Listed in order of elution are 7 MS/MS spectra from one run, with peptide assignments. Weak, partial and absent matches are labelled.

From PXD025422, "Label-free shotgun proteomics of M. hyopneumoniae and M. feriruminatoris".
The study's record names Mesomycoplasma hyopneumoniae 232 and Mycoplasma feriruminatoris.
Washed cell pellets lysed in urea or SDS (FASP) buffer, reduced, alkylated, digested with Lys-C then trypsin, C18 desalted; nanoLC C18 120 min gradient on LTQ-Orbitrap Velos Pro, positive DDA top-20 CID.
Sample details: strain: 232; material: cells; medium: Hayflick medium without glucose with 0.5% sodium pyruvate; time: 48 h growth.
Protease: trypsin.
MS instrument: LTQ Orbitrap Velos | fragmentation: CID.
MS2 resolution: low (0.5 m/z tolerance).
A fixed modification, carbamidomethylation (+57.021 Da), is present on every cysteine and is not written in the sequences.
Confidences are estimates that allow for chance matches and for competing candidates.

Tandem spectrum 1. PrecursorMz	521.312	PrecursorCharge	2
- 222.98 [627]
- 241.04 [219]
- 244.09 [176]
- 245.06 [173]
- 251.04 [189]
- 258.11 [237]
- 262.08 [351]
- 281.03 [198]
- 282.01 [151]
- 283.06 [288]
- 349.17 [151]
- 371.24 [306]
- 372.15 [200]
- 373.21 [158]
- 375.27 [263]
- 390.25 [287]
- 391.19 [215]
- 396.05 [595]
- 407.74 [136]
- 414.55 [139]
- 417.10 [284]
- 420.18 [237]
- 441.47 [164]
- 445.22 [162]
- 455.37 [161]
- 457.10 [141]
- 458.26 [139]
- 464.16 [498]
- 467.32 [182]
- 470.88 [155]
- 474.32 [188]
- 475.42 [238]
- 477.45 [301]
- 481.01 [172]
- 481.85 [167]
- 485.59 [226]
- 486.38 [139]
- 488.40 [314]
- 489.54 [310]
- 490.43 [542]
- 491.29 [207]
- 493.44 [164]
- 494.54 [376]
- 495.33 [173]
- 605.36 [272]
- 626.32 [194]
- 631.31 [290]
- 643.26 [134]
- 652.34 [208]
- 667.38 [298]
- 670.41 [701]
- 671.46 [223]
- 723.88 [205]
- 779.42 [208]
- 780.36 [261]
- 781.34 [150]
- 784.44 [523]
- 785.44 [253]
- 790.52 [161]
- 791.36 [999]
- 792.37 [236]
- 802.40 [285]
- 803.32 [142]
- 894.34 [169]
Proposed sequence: TRNPVVISR (confidence 75%); other (confidence 25%)
Precursor neutral mass: 1040.609 Da
Fragment ions:
- 222.98 [627] <none>
- 241.04 [219] <b2-NH3>
- 244.09 [176] <y2-H2O>
- 245.06 [173] <none>
- 251.04 [189] <none>
- 258.11 [237] <b2>
- 262.08 [351] <y2>
- 281.03 [198] <none>
- 282.01 [151] <none>
- 283.06 [288] <none>
- 349.17 [151] <none>
- 371.24 [306] <none>
- 372.15 [200] <b3>
- 373.21 [158] <none>
- 375.27 [263] <y3>
- 390.25 [287] <none>
- 391.19 [215] <none>
- 396.05 [595] <none>
- 407.74 [136] <none>
- 414.55 [139] <none>
- 417.10 [284] <none>
- 420.18 [237] <none>
- 441.47 [164] <none>
- 445.22 [162] <none>
- 455.37 [161] <none>
- 457.10 [141] <none>
- 458.26 [139] <none>
- 464.16 [498] <none>
- 467.32 [182] <none>
- 470.88 [155] <y8++>
- 474.32 [188] <y4>
- 475.42 [238] <none>
- 477.45 [301] <none>
- 481.01 [172] <none>
- 481.85 [167] <none>
- 485.59 [226] <none>
- 486.38 [139] <none>
- 488.40 [314] <none>
- 489.54 [310] <none>
- 490.43 [542] <none>
- 491.29 [207] <none>
- 493.44 [164] <none>
- 494.54 [376] <none>
- 495.33 [173] <none>
- 605.36 [272] <none>
- 626.32 [194] <none>
- 631.31 [290] <none>
- 643.26 [134] <none>
- 652.34 [208] <y6-H2O>
- 667.38 [298] <b6>
- 670.41 [701] <y6>
- 671.46 [223] <y6 isotope>
- 723.88 [205] <none>
- 779.42 [208] <none>
- 780.36 [261] <b7>
- 781.34 [150] <b7 isotope>
- 784.44 [523] <y7>
- 785.44 [253] <y7 isotope>
- 790.52 [161] <none>
- 791.36 [999] <none>
- 792.37 [236] <none>
- 802.40 [285] <none>
- 803.32 [142] <none>
- 894.34 [169] <none>

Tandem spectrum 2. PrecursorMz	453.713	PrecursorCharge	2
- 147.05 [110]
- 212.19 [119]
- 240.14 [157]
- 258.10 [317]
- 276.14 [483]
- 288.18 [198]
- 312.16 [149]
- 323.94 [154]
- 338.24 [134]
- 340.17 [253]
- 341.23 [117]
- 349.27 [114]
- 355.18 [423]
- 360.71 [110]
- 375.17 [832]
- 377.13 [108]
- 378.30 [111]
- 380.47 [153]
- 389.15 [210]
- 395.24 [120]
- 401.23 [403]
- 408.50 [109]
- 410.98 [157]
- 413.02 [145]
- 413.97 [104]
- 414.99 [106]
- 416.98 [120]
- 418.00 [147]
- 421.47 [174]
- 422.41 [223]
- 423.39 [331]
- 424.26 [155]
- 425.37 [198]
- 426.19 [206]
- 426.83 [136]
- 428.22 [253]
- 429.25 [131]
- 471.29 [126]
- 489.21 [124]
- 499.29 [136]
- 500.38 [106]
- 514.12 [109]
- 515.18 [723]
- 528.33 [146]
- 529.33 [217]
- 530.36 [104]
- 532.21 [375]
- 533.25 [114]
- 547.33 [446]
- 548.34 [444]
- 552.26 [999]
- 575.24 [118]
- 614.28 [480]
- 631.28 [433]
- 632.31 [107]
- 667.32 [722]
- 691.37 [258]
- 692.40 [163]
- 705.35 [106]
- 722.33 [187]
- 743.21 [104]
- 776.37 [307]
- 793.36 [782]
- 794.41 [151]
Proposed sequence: not identified
Precursor neutral mass: 905.411 Da

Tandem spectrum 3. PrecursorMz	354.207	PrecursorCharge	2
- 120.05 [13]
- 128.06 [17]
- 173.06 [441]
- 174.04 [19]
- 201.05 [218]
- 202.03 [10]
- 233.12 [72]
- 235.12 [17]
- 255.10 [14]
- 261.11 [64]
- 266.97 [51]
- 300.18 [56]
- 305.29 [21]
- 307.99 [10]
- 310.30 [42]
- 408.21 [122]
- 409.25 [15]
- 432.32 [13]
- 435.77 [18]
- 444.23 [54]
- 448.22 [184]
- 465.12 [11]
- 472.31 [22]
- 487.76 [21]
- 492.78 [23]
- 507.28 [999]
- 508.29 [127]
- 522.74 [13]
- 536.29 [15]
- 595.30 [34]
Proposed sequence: SIVFGGK (confidence 75%); other (confidence 25%)
Precursor neutral mass: 706.399 Da
Fragment ions:
- 120.05 [13] <none>
- 128.06 [17] <none>
- 173.06 [441] <a2>
- 174.04 [19] <none>
- 201.05 [218] <b2>
- 202.03 [10] <none>
- 233.12 [72] <none>
- 235.12 [17] <none>
- 255.10 [14] <none>
- 261.11 [64] <y3>
- 266.97 [51] <none>
- 300.18 [56] <b3>
- 305.29 [21] <none>
- 307.99 [10] <none>
- 310.30 [42] <none>
- 408.21 [122] <y4>
- 409.25 [15] <y4 isotope>
- 432.32 [13] <none>
- 435.77 [18] <none>
- 444.23 [54] <none>
- 448.22 [184] <none>
- 465.12 [11] <none>
- 472.31 [22] <none>
- 487.76 [21] <none>
- 492.78 [23] <none>
- 507.28 [999] <y5>
- 508.29 [127] <y5 isotope>
- 522.74 [13] <none>
- 536.29 [15] <none>
- 595.30 [34] <none>

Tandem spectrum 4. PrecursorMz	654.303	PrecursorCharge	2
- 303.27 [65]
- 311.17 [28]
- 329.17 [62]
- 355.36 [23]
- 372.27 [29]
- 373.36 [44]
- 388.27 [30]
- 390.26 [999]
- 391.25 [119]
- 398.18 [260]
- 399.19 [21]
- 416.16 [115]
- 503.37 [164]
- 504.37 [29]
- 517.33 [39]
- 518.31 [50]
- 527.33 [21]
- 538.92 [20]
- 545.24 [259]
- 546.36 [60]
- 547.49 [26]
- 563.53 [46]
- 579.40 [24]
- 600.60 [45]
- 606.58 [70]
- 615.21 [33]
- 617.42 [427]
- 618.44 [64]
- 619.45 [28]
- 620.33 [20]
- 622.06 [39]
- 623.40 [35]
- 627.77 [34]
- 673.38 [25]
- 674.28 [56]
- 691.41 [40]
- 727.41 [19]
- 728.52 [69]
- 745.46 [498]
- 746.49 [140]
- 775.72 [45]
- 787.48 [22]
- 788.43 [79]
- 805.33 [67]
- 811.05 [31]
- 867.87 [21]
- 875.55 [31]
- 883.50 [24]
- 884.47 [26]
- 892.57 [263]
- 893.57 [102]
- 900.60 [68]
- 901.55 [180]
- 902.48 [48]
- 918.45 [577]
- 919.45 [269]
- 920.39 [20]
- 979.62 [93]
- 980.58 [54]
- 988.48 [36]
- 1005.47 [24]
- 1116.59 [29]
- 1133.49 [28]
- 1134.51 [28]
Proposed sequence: unknown
Precursor neutral mass: 1306.591 Da

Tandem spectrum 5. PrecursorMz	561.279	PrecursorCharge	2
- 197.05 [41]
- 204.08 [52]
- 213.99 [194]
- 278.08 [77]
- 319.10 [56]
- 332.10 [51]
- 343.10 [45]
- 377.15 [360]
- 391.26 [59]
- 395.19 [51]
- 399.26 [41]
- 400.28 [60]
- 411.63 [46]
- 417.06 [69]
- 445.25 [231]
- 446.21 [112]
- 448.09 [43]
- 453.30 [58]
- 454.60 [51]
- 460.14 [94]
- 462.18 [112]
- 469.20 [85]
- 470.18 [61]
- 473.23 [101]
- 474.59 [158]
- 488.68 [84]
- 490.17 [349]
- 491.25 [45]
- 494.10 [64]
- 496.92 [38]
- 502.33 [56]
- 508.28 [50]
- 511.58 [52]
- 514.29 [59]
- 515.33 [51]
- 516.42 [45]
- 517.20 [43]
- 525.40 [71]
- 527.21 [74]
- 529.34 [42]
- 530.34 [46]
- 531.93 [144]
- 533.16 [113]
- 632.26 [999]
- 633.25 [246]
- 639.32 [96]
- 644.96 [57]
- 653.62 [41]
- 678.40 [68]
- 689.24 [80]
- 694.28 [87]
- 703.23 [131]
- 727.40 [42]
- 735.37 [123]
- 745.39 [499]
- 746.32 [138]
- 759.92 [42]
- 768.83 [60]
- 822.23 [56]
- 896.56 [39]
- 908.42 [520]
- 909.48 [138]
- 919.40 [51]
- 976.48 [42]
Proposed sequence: VNYLSPEDGK (confidence 95%)
Elemental formula: C49H76N12O18; Theoretical neutral mass: 1120.5401 Da; Precursor neutral mass: 1120.543 Da
Fragment ions:
- 197.05 [41] <b2-NH3>
- 204.08 [52] <y2>
- 213.99 [194] <b2>
- 278.08 [77] <none>
- 319.10 [56] <y3>
- 332.10 [51] <none>
- 343.10 [45] <none>
- 377.15 [360] <b3>
- 391.26 [59] <none>
- 395.19 [51] <none>
- 399.26 [41] <none>
- 400.28 [60] <none>
- 411.63 [46] <none>
- 417.06 [69] <none>
- 445.25 [231] <none>
- 446.21 [112] <none>
- 448.09 [43] <y4>
- 453.30 [58] <none>
- 454.60 [51] <none>
- 460.14 [94] <none>
- 462.18 [112] <a4>
- 469.20 [85] <none>
- 470.18 [61] <none>
- 473.23 [101] <b4-NH3>
- 474.59 [158] <none>
- 488.68 [84] <none>
- 490.17 [349] <b4>
- 491.25 [45] <b4 isotope>
- 494.10 [64] <none>
- 496.92 [38] <none>
- 502.33 [56] <none>
- 508.28 [50] <none>
- 511.58 [52] <none>
- 514.29 [59] <none>
- 515.33 [51] <none>
- 516.42 [45] <none>
- 517.20 [43] <none>
- 525.40 [71] <none>
- 527.21 [74] <y5-H2O>
- 529.34 [42] <none>
- 530.34 [46] <none>
- 531.93 [144] <none>
- 533.16 [113] <none>
- 632.26 [999] <y6>
- 633.25 [246] <y6 isotope>
- 639.32 [96] <none>
- 644.96 [57] <none>
- 653.62 [41] <none>
- 678.40 [68] <none>
- 689.24 [80] <none>
- 694.28 [87] <none>
- 703.23 [131] <none>
- 727.40 [42] <y7-H2O>
- 735.37 [123] <none>
- 745.39 [499] <y7>
- 746.32 [138] <y7 isotope>
- 759.92 [42] <none>
- 768.83 [60] <none>
- 822.23 [56] <none>
- 896.56 [39] <none>
- 908.42 [520] <y8>
- 909.48 [138] <y8 isotope>
- 919.40 [51] <none>
- 976.48 [42] <none>

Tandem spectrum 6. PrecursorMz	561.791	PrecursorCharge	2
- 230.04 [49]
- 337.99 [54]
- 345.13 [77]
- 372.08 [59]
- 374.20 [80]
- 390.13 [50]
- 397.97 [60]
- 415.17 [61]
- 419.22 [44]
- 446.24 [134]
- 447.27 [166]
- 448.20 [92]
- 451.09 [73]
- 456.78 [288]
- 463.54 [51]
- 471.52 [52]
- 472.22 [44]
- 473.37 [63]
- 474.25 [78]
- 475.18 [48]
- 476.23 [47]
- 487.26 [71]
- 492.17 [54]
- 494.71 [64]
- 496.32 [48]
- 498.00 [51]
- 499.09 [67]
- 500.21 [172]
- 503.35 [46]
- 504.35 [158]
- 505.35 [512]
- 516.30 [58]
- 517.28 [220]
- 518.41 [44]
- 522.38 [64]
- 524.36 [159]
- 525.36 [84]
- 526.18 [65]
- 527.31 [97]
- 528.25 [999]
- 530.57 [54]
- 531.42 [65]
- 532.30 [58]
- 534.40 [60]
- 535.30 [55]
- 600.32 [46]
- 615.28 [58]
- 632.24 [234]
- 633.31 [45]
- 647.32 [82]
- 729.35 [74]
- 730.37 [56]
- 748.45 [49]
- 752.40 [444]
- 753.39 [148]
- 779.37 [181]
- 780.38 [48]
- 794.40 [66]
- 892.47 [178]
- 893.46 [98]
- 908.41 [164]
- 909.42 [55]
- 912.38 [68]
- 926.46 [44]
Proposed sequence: unknown
Precursor neutral mass: 1121.567 Da

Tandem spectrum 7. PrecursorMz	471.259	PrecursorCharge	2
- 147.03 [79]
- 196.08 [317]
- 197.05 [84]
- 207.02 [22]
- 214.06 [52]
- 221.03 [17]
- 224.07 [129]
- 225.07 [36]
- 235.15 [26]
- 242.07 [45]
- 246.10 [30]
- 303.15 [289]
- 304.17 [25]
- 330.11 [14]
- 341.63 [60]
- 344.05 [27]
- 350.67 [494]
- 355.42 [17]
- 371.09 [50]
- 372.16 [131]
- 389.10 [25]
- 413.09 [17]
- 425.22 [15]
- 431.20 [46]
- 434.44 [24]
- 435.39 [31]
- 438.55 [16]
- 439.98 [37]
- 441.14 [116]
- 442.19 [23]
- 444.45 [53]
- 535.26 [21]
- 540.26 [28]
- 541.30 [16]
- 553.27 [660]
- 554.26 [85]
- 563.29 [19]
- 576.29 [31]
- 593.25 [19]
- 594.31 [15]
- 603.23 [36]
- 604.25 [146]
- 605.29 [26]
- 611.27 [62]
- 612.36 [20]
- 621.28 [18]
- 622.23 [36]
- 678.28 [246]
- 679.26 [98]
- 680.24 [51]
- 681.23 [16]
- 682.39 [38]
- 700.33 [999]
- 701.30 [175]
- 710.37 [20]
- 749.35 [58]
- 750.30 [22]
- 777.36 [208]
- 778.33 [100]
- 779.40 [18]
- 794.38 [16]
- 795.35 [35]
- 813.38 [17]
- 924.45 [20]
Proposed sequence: QIFSYGVK (confidence 90%)
Elemental formula: C45H68N10O12; Theoretical neutral mass: 940.5018 Da; Precursor neutral mass: 940.503 Da
Fragment ions:
- 147.03 [79] <y1>
- 196.08 [317] <none>
- 197.05 [84] <none>
- 207.02 [22] <none>
- 214.06 [52] <a2>
- 221.03 [17] <none>
- 224.07 [129] <b2-H2O>
- 225.07 [36] <none>
- 235.15 [26] <none>
- 242.07 [45] <b2>
- 246.10 [30] <y2>
- 303.15 [289] <y3>
- 304.17 [25] <none>
- 330.11 [14] <none>
- 341.63 [60] <none>
- 344.05 [27] <none>
- 350.67 [494] <y6++>
- 355.42 [17] <none>
- 371.09 [50] <b3-H2O>
- 372.16 [131] <b3-NH3>
- 389.10 [25] <b3>
- 413.09 [17] <none>
- 425.22 [15] <none>
- 431.20 [46] <none>
- 434.44 [24] <none>
- 435.39 [31] <none>
- 438.55 [16] <none>
- 439.98 [37] <none>
- 441.14 [116] <none>
- 442.19 [23] <none>
- 444.45 [53] <none>
- 535.26 [21] <y5-H2O>
- 540.26 [28] <none>
- 541.30 [16] <none>
- 553.27 [660] <y5>
- 554.26 [85] <y5 isotope>
- 563.29 [19] <none>
- 576.29 [31] <none>
- 593.25 [19] <none>
- 594.31 [15] <none>
- 603.23 [36] <none>
- 604.25 [146] <none>
- 605.29 [26] <none>
- 611.27 [62] <a5>
- 612.36 [20] <none>
- 621.28 [18] <none>
- 622.23 [36] <b5-NH3>
- 678.28 [246] <b6-H2O>
- 679.26 [98] <none>
- 680.24 [51] <none>
- 681.23 [16] <none>
- 682.39 [38] <y6-H2O>
- 700.33 [999] <y6>
- 701.30 [175] <y6 isotope>
- 710.37 [20] <none>
- 749.35 [58] <none>
- 750.30 [22] <none>
- 777.36 [208] <b7-H2O>
- 778.33 [100] <none>
- 779.40 [18] <none>
- 794.38 [16] <none>
- 795.35 [35] <none>
- 813.38 [17] <none>
- 924.45 [20] <none>